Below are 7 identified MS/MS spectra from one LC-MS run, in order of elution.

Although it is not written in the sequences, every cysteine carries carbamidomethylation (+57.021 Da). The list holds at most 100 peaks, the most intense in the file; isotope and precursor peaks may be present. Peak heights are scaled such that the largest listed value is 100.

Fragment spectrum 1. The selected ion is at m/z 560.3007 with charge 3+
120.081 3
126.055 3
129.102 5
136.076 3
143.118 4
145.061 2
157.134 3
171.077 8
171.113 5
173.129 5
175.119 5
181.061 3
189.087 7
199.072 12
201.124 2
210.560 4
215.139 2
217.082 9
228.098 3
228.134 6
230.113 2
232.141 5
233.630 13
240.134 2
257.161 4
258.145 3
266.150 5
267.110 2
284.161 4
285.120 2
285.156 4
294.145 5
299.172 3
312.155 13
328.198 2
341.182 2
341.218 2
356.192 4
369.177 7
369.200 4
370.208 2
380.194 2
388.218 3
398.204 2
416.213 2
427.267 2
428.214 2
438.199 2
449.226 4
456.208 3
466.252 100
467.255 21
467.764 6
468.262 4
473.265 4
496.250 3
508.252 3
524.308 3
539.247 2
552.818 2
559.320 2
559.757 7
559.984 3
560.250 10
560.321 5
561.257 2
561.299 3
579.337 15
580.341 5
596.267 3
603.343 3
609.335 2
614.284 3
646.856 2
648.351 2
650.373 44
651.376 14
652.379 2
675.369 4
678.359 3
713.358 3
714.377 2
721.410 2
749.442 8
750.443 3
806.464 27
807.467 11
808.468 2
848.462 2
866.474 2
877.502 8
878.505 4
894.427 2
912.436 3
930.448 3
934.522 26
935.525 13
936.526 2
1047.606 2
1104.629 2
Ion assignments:
175.119: y1+ +R
232.141: y2+ +G
369.200: y3+ +H
466.252: y4+ +P
233.630: y4++
579.337: y5+ +I
650.373: y6+ +A
749.442: y7+ +V
806.464: y8+ +G
877.502: y9+ +A
934.522: y10+ +G
467.764: y10++
1047.606: y11+ +L
524.308: y11++
1104.629: y12+ +G
552.818: y12++
603.343: y13++ +T
646.856: y14++ +S
675.369: y15++ +G
217.082: b2+ +ES
930.448: b11+
449.226: y4-NH3+
199.072: b2-H2O+
312.155: b3-H2O+
369.177: b4-H2O+
456.208: b5-H2O+
614.284: b7-H2O+
912.436: b11-H2O+
189.087: a2+
143.118: internal-LG-CO
145.061: internal-GS
171.113: internal-LG
173.129: internal-SL-CO
201.124: internal-SL
228.134: internal-GLG
240.134: internal-SLG-H2O
258.145: internal-SLG
285.156: internal-GAGV
299.172: internal-GLGA
341.218: internal-GVAI
467.255: y4+ isotope
468.262: y10++ isotope
580.341: y5+ isotope
651.376: y6+ isotope
652.379: y6+ 2nd isotope
750.443: y7+ isotope
807.467: y8+ isotope
808.468: y8+ 2nd isotope
878.505: y9+ isotope
935.525: y10+ isotope
936.526: y10+ 2nd isotope
Suggested sequence: ESLGSTGLGAGVAIPHGR 0.99
Monoisotopic mass: 1677.8798 Da | Precursor mass error: +0.3 ppm | Explained intensity: 75% | Species: Cupriavidus necator | Precursor neutral mass: 1677.880 Da

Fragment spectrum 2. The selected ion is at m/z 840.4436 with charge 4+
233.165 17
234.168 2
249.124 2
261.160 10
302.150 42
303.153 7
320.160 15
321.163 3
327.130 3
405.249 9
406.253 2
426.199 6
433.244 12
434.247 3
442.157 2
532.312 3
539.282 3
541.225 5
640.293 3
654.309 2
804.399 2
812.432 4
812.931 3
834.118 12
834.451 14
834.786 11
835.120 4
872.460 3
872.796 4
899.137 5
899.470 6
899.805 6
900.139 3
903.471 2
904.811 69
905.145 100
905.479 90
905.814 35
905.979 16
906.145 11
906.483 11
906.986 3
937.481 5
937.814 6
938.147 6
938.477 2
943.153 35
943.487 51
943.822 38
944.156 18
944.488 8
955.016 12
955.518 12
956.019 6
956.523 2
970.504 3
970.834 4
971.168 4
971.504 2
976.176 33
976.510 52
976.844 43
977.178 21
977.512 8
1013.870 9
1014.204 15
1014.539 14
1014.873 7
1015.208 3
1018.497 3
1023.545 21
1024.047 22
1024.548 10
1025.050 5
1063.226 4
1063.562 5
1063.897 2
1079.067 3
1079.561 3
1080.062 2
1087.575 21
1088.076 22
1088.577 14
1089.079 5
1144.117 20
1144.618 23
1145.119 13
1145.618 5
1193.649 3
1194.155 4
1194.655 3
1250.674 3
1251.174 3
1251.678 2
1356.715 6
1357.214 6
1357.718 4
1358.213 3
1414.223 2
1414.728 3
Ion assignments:
812.432: y14++
955.016: y17++ +VSV
1023.545: y18++ +H
1087.575: y19++ +Q
1144.117: y20++ +I
1193.649: y21++ +V
1250.674: y22++ +N
834.118: y22+++
872.460: y23+++ +D
1356.715: y24++ +P
904.811: y24+++
1414.223: y25++ +D
943.153: y25+++
976.176: y26+++ +V
1013.870: y27+++ +I
320.160: b3+ +ATF
433.244: b4+ +I
532.312: b5+ +V
1079.067: y19-NH3++
302.150: b3-H2O+
405.249: a4+
233.165: internal-FI-CO
249.124: internal-TF
261.160: internal-FI
327.130: internal-PDN
426.199: internal-PDNV
442.157: internal-DPDN
539.282: internal-PDNVI
234.168: internal-FI-CO isotope
303.153: b3-H2O+ isotope
321.163: b3+ isotope
406.253: a4+ isotope
434.247: b4+ isotope
812.931: y14++ isotope
834.451: y22+++ isotope
834.786: y22+++ 2nd isotope
835.120: y22+++ 3rd isotope
872.796: y23+++ isotope
905.145: y24+++ isotope
905.479: y24+++ 2nd isotope
905.814: y24+++ 3rd isotope
943.487: y25+++ isotope
943.822: y25+++ 2nd isotope
944.156: y25+++ 3rd isotope
955.518: y17++ isotope
956.019: y17++ 2nd isotope
956.523: y17++ 3rd isotope
976.510: y26+++ isotope
976.844: y26+++ 2nd isotope
977.178: y26+++ 3rd isotope
1014.204: y27+++ isotope
1014.539: y27+++ 2nd isotope
1014.873: y27+++ 3rd isotope
1024.047: y18++ isotope
1024.548: y18++ 2nd isotope
1025.050: y18++ 3rd isotope
1079.561: y19-NH3++ isotope
1080.062: y19-NH3++ 2nd isotope
1088.076: y19++ isotope
1088.577: y19++ 2nd isotope
1089.079: y19++ 3rd isotope
1144.618: y20++ isotope
1145.119: y20++ 2nd isotope
1145.618: y20++ 3rd isotope
1194.155: y21++ isotope
1194.655: y21++ 2nd isotope
1251.174: y22++ isotope
1251.678: y22++ 2nd isotope
1357.214: y24++ isotope
1357.718: y24++ 2nd isotope
1358.213: y24++ 3rd isotope
1414.728: y25++ isotope
Suggested sequence: ATFIVDPDNVIQHVSVNNLNVGRNPEEVLR 0.99
Monoisotopic mass: 3357.7430 Da | Precursor mass error: +0.7 ppm | Explained intensity: 88% | Species: Cupriavidus necator | Precursor neutral mass: 3357.745 Da

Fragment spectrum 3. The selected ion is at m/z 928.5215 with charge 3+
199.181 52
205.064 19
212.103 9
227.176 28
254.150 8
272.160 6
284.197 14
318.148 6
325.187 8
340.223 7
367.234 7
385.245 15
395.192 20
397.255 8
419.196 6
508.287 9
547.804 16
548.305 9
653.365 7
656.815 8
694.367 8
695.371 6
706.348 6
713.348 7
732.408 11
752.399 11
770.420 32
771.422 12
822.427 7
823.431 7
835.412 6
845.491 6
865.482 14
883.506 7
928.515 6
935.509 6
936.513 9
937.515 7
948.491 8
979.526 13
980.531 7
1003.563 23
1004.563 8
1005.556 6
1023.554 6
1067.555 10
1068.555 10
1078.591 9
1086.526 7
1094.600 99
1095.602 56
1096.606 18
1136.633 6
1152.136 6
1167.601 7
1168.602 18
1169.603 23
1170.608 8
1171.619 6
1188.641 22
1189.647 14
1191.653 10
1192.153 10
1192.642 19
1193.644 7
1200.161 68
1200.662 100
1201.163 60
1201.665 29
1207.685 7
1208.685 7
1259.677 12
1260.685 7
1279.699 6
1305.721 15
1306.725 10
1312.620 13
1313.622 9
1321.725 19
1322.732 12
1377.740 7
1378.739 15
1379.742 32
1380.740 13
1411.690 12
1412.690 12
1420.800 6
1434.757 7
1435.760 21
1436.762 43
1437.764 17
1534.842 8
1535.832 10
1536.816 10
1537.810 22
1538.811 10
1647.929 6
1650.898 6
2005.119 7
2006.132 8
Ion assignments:
397.255: y3+ +HIK
770.420: y6+ +PFE
883.506: y7+ +L
1094.600: y9+ +PN
547.804: y9++
1207.685: y10+ +I
1321.725: y11+ +N
1420.800: y12+ +V
1534.842: y13+ +N
1647.929: y14+ +L
2005.119: y17+ +PFL
1200.161: y21++
227.176: b2+ +II
284.197: b3+ +G
385.245: b4+ +T
1023.554: b10+
1136.633: b11+ +L
508.287: y4-H2O+
979.526: y8-H2O+
1191.653: y21-NH3++
367.234: b4-H2O+
199.181: a2+
212.103: internal-PN
254.150: internal-IGT-H2O
272.160: internal-IGT
325.187: internal-NIP
395.192: internal-PPAE
548.305: y9++ isotope
771.422: y6+ isotope
980.531: y8-H2O+ isotope
1095.602: y9+ isotope
1096.606: y9+ 2nd isotope
1192.153: y21-NH3++ isotope
1200.662: y21++ isotope
1201.163: y21++ 2nd isotope
1201.665: y21++ 3rd isotope
1208.685: y10+ isotope
1322.732: y11+ isotope
2006.132: y17+ isotope
Suggested sequence: IIGTPPAEPFLLNVNIPNLPFEHIK 0.99
Monoisotopic mass: 2782.5422 Da | Precursor mass error: +0.2 ppm | Explained intensity: 54% | Species: Cupriavidus necator | Precursor neutral mass: 2782.543 Da

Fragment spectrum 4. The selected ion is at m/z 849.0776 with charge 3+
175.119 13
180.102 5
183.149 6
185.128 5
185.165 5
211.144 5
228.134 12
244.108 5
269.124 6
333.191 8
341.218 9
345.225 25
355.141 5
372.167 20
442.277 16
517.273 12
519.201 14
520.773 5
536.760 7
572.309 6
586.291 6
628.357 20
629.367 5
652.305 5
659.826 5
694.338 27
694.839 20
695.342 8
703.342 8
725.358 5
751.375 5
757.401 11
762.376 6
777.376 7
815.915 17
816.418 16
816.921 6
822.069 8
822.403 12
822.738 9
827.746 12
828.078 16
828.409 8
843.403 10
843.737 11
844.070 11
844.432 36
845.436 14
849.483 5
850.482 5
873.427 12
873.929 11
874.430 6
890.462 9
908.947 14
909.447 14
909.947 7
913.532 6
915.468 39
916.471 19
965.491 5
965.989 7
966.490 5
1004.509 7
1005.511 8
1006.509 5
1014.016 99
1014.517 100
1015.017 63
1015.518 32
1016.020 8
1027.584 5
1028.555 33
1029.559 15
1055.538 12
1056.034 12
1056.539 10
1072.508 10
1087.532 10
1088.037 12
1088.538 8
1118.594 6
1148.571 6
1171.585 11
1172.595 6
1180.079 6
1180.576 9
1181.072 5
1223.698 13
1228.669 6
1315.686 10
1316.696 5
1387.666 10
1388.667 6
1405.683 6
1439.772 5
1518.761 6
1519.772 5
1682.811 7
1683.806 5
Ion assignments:
175.119: y1+ +R
345.225: y3+ +IG
517.273: y5+ +GD
572.309: y10++
815.915: y14++
873.427: y15++ +D
908.947: y16++ +A
965.491: y17++ +L
1014.016: y18++ +P
1087.532: y19++ +M[Oxidation]
725.358: y19+++
1180.079: y21++ +GQ
244.108: b2+ +WG
372.167: b3+ +Q
519.201: b4+ +M[Oxidation]
1005.511: y18-NH3++
1055.538: y19-CH4SO++
355.141: b3-NH3+
827.746: precursor-CH4SO+++
843.403: precursor-NH3+++
816.418: y14++ isotope
816.921: y14++ 2nd isotope
828.078: precursor-CH4SO+++ isotope
828.409: precursor-CH4SO+++ 2nd isotope
843.737: precursor-NH3+++ isotope
844.070: precursor-NH3+++ 2nd isotope
873.929: y15++ isotope
874.430: y15++ 2nd isotope
909.447: y16++ isotope
909.947: y16++ 2nd isotope
965.989: y17++ isotope
966.490: y17++ 2nd isotope
1014.517: y18++ isotope
1015.017: y18++ 2nd isotope
1015.518: y18++ 3rd isotope
1056.034: y19-CH4SO++ isotope
1056.539: y19-CH4SO++ 2nd isotope
1088.037: y19++ isotope
1088.538: y19++ 2nd isotope
1180.576: y21++ isotope
1181.072: y21++ 2nd isotope
Suggested sequence: WGQM[Oxidation]PLADLMQDILREDGDIGR 0.99
Monoisotopic mass: 2544.2101 Da | Precursor mass error: +0.3 ppm | Explained intensity: 54% | Precursor neutral mass: 2544.211 Da
Probably co-isolated: VQLLFVCTPGNPTGAVLSLEDWK (3+), giving b2+ 228.134, y2+ 333.191, b3+ 341.218, y6+ 777.376, y7+ 890.462, y12+ 1315.686

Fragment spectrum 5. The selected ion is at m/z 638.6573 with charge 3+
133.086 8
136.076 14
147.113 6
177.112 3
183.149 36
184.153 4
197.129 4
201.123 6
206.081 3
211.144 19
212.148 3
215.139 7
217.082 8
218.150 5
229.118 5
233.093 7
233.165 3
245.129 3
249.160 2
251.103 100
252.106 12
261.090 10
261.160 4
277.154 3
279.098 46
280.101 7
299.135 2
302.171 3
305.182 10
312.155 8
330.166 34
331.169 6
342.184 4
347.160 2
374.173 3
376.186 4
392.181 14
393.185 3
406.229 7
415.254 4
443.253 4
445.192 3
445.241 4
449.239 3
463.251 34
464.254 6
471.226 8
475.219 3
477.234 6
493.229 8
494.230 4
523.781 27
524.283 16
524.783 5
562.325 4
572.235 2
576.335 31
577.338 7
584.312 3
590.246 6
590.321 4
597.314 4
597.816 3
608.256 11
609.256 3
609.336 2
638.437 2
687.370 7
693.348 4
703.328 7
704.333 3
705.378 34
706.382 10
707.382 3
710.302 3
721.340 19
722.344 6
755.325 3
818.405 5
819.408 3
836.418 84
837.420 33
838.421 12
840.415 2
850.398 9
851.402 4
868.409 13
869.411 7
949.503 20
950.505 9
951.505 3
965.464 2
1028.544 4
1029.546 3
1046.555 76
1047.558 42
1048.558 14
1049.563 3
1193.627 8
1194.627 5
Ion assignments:
147.113: y1+ +K
218.150: y2+ +A
305.182: y3+ +S
406.229: y4+ +T
463.251: y5+ +G
576.335: y6+ +L
705.378: y7+ +E
836.418: y8+ +M
949.503: y9+ +I
1046.555: y10+ +P
523.781: y10++
1193.627: y11+ +F
597.314: y11++
279.098: b2+ +DY
392.181: b3+ +L
493.229: b4+ +T
608.256: b5+ +D
721.340: b6+ +L
868.409: b7+ +F
965.464: b8+ +P
201.123: y2-NH3+
445.241: y5-H2O+
687.370: y7-H2O+
818.405: y8-H2O+
1028.544: y10-H2O+
261.090: b2-H2O+
374.173: b3-H2O+
475.219: b4-H2O+
590.246: b5-H2O+
703.328: b6-H2O+
850.398: b7-H2O+
251.103: a2+
693.348: a6+
840.415: a7+
183.149: internal-PI-CO
197.129: internal-LT-H2O
211.144: internal-PI
215.139: internal-LT
217.082: internal-TD
229.118: internal-DL
233.165: internal-LF-CO
245.129: internal-FP
249.160: internal-YL-CO
261.160: internal-LF
277.154: internal-YL
312.155: internal-LTD-H2O
330.166: internal-LTD
342.184: internal-PIM
376.186: internal-DLF
443.253: internal-LTDL
471.226: internal-PIME
477.234: internal-TDLF
584.312: internal-PIMEL
136.076: imm. Y
184.153: internal-PI-CO isotope
212.148: internal-PI isotope
252.106: a2+ isotope
280.101: b2+ isotope
331.169: internal-LTD isotope
393.185: b3+ isotope
464.254: y5+ isotope
494.230: b4+ isotope
524.283: y10++ isotope
524.783: y10++ 2nd isotope
577.338: y6+ isotope
597.816: y11++ isotope
609.256: b5+ isotope
704.333: b6-H2O+ isotope
706.382: y7+ isotope
707.382: y7+ 2nd isotope
722.344: b6+ isotope
819.408: y8-H2O+ isotope
837.420: y8+ isotope
838.421: y8+ 2nd isotope
851.402: b7-H2O+ isotope
869.411: b7+ isotope
950.505: y9+ isotope
951.505: y9+ 2nd isotope
1029.546: y10-H2O+ isotope
1047.558: y10+ isotope
1048.558: y10+ 2nd isotope
1049.563: y10+ 3rd isotope
1194.627: y11+ isotope
Suggested sequence: DYLTDLFPIMELGTSAK 0.99
Monoisotopic mass: 1912.9492 Da | Precursor mass error: +0.4 ppm | Explained intensity: 95% | Species: Cupriavidus necator | Precursor neutral mass: 1912.950 Da

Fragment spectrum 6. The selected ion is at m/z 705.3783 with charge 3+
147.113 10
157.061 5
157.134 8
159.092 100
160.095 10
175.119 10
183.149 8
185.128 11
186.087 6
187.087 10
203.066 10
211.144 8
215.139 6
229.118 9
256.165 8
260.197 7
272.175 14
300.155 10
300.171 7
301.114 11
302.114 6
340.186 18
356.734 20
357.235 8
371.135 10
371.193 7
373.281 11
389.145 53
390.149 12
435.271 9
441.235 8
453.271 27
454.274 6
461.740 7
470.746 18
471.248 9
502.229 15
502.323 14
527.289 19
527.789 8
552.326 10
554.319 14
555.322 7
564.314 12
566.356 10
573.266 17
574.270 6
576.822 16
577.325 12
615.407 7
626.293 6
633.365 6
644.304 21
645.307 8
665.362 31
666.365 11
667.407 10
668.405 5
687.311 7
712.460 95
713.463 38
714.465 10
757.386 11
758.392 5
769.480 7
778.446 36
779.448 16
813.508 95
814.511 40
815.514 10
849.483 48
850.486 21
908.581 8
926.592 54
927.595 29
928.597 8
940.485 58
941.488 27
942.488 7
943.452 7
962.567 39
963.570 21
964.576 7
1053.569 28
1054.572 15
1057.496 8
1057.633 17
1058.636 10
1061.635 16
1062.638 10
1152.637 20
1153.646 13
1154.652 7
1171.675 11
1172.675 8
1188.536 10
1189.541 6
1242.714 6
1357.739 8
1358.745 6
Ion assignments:
147.113: y1+ +K
260.197: y2+ +I
373.281: y3+ +L
502.323: y4+ +E
615.407: y5+ +I
712.460: y6+ +P
356.734: y6++
813.508: y7+ +T
926.592: y8+ +L
1057.633: y9+ +M
1171.675: y10+ +N
1242.714: y11+ +A
1357.739: y12+ +D
203.066: b2+ +SD
389.145: b3+ +W
502.229: b4+ +L
573.266: b5+ +A
644.304: b6+ +A
757.386: b7+ +L
943.452: b9+ +DA
1057.496: b10+ +N
1188.536: b11+ +M
908.581: y8-H2O+
371.135: b3-H2O+
626.293: b6-H2O+
157.134: internal-LA-CO
183.149: internal-PI-CO
185.128: internal-LA
186.087: internal-AN
211.144: internal-PI
215.139: internal-LT
229.118: internal-LD
256.165: internal-LAA
272.175: internal-WL-CO
300.155: internal-ALD
300.171: internal-WL
301.114: internal-DAN
302.114: internal-DW
340.186: internal-PIE
371.193: internal-AALD
441.235: internal-TPIE
453.271: internal-PIEL
566.356: internal-PIELI
159.092: imm. W
160.095: imm. W isotope
357.235: y6++ isotope
390.149: b3+ isotope
454.274: internal-PIEL isotope
574.270: b5+ isotope
645.307: b6+ isotope
713.463: y6+ isotope
714.465: y6+ 2nd isotope
758.392: b7+ isotope
814.511: y7+ isotope
815.514: y7+ 2nd isotope
927.595: y8+ isotope
928.597: y8+ 2nd isotope
1058.636: y9+ isotope
1172.675: y10+ isotope
1189.541: b11+ isotope
1358.745: y12+ isotope
Suggested sequence: SDWLAALDANMLTPIELIK 0.99
Monoisotopic mass: 2113.1129 Da | Precursor mass error: +0.1 ppm | Explained intensity: 62% | Species: Cupriavidus necator | Precursor neutral mass: 2113.113 Da

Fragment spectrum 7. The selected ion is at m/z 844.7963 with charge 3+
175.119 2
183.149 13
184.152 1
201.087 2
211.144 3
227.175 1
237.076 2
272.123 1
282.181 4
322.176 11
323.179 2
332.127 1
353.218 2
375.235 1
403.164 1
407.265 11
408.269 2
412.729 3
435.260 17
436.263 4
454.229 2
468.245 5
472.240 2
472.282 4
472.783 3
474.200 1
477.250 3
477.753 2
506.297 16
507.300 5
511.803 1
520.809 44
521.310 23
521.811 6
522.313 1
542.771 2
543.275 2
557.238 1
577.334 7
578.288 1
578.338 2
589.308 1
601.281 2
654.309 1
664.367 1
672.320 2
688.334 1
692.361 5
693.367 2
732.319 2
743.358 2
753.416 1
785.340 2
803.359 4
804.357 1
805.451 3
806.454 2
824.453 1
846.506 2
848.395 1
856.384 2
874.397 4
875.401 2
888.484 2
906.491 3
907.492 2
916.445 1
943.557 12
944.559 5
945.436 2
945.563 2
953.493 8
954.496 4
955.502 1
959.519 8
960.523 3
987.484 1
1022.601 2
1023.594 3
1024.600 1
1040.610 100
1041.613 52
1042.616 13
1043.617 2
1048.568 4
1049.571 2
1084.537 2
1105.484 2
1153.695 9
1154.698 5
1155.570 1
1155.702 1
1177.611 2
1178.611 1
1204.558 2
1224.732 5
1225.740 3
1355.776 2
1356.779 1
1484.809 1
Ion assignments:
175.119: y1+ +R
375.235: y3+ +LS
846.506: y8+
943.557: y9+ +P
472.282: y9++
1040.610: y10+ +P
520.809: y10++
1153.695: y11+ +L
1224.732: y12+ +A
1355.776: y13+ +M
1484.809: y14+ +E
322.176: b3+ +[Gln->pyro-Glu]-QLP
435.260: b4+ +I
506.297: b5+ +A
577.334: b6+ +A
692.361: b7+ +D
805.451: b8+ +L
906.491: b9+ +T
1048.568: b11+ +AA
1177.611: b12+ +E
1022.601: y10-H2O+
511.803: y10-H2O++
888.484: b9-H2O+
959.519: b10-H2O+
407.265: a4+
664.367: a7+
183.149: internal-LP-CO
201.087: internal-AE
211.144: internal-LP
272.123: internal-AAE
282.181: internal-PIA
332.127: internal-AEM
353.218: internal-PIAA
403.164: internal-AAEM
454.229: internal-PPGTT
468.245: internal-PIAAD
184.152: internal-LP-CO isotope
323.179: b3+ isotope
408.269: a4+ isotope
436.263: b4+ isotope
472.783: y9++ isotope
507.300: b5+ isotope
521.310: y10++ isotope
521.811: y10++ 2nd isotope
522.313: y10++ 3rd isotope
578.338: b6+ isotope
693.367: b7+ isotope
806.454: b8+ isotope
907.492: b9+ isotope
944.559: y9+ isotope
945.563: y9+ 2nd isotope
960.523: b10-H2O+ isotope
1041.613: y10+ isotope
1042.616: y10+ 2nd isotope
1043.617: y10+ 3rd isotope
1049.571: b11+ isotope
1154.698: y11+ isotope
1155.702: y11+ 2nd isotope
1178.611: b12+ isotope
1225.740: y12+ isotope
1356.779: y13+ isotope
Suggested sequence: [Gln->pyro-Glu]-QLPIAADLTAAEMALPPGTTLVLSR 0.99
Monoisotopic mass: 2531.3669 Da | Precursor mass error: +0.1 ppm | Explained intensity: 85% | Species: Cupriavidus necator | Precursor neutral mass: 2531.367 Da

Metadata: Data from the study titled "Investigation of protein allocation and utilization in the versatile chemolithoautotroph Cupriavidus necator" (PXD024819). Species sampled: Cupriavidus necator H16. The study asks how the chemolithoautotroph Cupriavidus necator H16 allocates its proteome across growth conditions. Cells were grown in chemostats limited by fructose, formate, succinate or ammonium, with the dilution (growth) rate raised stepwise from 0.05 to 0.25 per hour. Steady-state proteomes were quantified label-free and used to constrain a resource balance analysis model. Sample details: strain: H16 (DSM 428); genome: GCA_000009285.2; material: whole cells; setting: chemostat steady state; medium: minimal medium, ammonium limitation (fructose carbon source); dilution rate: 0.25 per hour. Cleaved with trypsin. Fragmentation: HCD; instrument: Q Exactive HF.